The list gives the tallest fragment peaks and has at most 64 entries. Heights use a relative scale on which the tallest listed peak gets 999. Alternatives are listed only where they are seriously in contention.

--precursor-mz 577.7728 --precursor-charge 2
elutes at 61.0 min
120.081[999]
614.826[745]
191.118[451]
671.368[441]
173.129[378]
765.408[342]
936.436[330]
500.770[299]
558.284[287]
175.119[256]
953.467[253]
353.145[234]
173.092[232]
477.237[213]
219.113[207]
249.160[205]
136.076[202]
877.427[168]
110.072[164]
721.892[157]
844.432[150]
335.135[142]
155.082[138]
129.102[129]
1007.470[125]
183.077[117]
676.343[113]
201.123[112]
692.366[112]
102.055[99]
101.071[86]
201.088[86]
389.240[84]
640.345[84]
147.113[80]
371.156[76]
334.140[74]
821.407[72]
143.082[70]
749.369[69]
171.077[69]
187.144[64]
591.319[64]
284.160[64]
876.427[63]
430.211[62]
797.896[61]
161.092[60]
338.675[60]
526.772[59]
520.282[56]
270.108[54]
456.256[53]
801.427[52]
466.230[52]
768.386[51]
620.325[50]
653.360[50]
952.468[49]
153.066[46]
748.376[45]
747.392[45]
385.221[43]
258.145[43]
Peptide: FADETAMLEK
Reliability: secure, 99%
Modified residues: none | Chemical formula: C50H79N11O18S | Calculated monoisotopic mass: 1153.5325 Da | Intensity explained: 30% | Bond coverage: 8 of 9 | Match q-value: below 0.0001 | Organism: Mus musculus | Observed mass: 1153.531 Da | Residues the ladder does not order: L8-E9
What each peak is:
120.081,immonium F
191.118,a2
936.436,y8
219.113,b2
129.102,y1-H2O
1007.470,y9
692.366,y6
102.055,immonium E
389.240,y3
147.113,y1
334.140,b3
821.407,y7
591.319,y5
520.282,y4
258.145,y2-H2O

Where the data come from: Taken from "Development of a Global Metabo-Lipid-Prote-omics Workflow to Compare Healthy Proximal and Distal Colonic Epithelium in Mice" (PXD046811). The sample was taken from Mus musculus. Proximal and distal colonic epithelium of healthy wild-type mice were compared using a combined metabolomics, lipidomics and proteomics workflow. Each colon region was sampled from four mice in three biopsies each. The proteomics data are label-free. Sample details: genotype: wild type; health: healthy. The peptides come from proteins digested with trypsin. Instrument: Q Exactive HF-X (fragmentation by HCD).